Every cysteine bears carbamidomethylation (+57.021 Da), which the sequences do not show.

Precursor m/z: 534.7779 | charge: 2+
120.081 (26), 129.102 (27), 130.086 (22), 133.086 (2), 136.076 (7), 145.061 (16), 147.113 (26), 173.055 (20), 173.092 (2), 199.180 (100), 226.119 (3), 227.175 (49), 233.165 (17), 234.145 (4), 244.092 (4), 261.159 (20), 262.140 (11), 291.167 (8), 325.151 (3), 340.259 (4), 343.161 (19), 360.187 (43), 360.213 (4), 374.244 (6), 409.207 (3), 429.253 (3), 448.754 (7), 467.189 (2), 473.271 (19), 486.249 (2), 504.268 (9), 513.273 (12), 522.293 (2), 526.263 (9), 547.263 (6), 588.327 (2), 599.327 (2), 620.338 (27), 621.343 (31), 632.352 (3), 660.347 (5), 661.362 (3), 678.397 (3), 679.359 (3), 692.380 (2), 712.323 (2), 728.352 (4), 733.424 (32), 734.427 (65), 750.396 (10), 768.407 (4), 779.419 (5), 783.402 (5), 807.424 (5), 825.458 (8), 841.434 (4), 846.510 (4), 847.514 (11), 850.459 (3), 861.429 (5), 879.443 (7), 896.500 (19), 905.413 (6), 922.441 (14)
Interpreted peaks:
120.081,Imm-F
129.102,y(1)-H2O
130.086,y(1)-NH3
145.061,a(1)
147.113,y(1)
173.055,b(1)
244.092,b(2)
262.140,y(2)
409.207,y(3)
448.754,y(7)^2+
522.293,y(4)
526.263,prec-NH3^2+
547.263,b(4)
632.352,a(5)
660.347,b(5)
661.362,y(5)-NH3
678.397,y(5)
825.458,y(6)
896.500,y(7)
905.413,b(7)-NH3
922.441,b(7)
Candidate: [+43.0058]-EAFRLFDK (85%); or another sequence or form (15%)
Precursor mass error: +1.2 ppm | Share of listed intensity explained: 30% | Backbone bonds with an ion: 7 of 7 | Neutral mass: 1067.541 Da

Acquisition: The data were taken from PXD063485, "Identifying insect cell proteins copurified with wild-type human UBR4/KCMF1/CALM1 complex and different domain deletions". Biological source: Trichoplusia ni. Sample conditions: strain: High Five cells; material: purified recombinant human UBR4/KCMF1/CALM1 complex with copurified insect proteins; extract: HisTrap affinity and size-exclusion purification. Enzyme: trypsin. Instrument: Orbitrap Exploris 480; fragmentation: HCD.